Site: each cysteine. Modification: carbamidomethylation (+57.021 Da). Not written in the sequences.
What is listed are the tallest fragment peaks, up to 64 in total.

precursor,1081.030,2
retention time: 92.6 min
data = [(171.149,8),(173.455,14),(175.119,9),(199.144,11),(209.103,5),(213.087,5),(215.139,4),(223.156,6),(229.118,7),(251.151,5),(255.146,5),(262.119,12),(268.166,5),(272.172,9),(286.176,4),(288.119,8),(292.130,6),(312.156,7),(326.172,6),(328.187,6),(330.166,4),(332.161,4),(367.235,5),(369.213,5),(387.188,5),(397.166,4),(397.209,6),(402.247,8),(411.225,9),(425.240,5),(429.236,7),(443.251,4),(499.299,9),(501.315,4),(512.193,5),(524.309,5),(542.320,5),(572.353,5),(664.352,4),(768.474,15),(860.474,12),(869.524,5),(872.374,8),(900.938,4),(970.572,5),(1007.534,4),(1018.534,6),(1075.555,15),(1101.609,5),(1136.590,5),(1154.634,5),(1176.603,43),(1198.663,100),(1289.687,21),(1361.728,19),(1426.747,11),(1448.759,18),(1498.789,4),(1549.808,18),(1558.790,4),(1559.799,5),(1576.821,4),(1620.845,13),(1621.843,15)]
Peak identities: 175.119 = y1 | 272.172 = y2 | 499.299 = y4 | 1018.534 = y9 | 1075.555 = y10 | 1176.603 = y11 | 1289.687 = y12 | 1426.747 = y13 | 900.938 = y17++ | 262.119 = b2 | 872.374 = b8 | 255.146 = y2-NH3 | 397.166 = internal GMAH
Best candidate: FNVN(+0.98)GMAHITGGGLYENLPR
Estimated confidence: fairly confident, 85%
Could also be: -
Modifications: deamidation on N4; Chemical formula: C95H145N27O29S; Backbone bonds with an ion: 10 of 19; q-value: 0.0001; Protein: Phosphoribosylformylglycinamidine cyclo-ligase (purM, D5RA28); Stretches of unproven order: F1-N2, N4-A7, G12-E16, N17-L18

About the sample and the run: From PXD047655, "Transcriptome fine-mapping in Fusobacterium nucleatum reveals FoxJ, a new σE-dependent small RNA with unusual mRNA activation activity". The sample is from Fusobacterium nucleatum subsp. nucleatum ATCC 23726. Sample conditions: strain: ATCC 23726; material: cells; genome: NZ_CP028109.1. Proteins were cut into peptides with trypsin. Data were collected with HCD fragmentation on Orbitrap Fusion.